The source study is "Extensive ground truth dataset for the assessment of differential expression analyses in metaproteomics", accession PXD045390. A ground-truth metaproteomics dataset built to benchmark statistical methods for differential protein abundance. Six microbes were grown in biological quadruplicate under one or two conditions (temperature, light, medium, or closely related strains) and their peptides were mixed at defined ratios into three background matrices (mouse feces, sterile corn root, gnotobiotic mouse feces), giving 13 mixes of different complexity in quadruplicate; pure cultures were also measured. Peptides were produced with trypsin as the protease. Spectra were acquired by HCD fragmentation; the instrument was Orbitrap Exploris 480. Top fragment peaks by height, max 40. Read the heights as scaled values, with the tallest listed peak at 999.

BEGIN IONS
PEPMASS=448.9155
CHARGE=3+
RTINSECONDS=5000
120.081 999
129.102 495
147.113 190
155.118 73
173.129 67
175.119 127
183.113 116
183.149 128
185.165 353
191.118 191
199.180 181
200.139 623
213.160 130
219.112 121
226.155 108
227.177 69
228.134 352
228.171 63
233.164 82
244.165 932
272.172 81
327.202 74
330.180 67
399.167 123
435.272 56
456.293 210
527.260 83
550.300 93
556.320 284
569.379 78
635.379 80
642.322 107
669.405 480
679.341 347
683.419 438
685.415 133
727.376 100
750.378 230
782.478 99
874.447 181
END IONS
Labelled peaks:
  120.081 Imm-F
  129.102 y1-H2O
  147.113 y1
  200.139 a2
  226.155 y2-H2O
  228.134 b2
  228.171 int. VK
  244.165 y2
  399.167 int. PWD
  527.260 y4-H2O
  550.300 y9-H2O++
  642.322 y5
  685.415 b6-H2O
First choice: NLFTVKPWDPK (good)
Chemical formula: C65H97N15O16
Matched intensity: 49%
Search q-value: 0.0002
Neutral mass: 1343.725 Da
Order not fixed by the main ion series: N1-L2, F3-K6, P7-D9